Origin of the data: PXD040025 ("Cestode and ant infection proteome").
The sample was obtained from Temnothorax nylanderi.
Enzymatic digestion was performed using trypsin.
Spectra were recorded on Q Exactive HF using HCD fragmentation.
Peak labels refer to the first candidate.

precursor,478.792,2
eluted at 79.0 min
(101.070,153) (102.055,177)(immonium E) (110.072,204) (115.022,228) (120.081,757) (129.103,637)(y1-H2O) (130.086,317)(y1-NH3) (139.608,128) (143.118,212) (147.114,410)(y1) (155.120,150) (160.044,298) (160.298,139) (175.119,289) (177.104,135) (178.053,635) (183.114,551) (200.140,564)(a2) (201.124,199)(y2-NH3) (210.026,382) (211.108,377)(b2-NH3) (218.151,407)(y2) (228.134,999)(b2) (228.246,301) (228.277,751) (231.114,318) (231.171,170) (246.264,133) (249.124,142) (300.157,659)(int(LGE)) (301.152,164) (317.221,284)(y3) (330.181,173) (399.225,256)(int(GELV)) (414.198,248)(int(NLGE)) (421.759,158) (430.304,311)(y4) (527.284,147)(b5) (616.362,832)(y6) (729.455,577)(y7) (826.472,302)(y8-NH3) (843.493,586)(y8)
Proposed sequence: INLGELVAK (99%)
Modifications: none | Theoretical neutral mass: 955.5702 Da | Intensity explained: 56% | Stretches of unproven order: G4-E5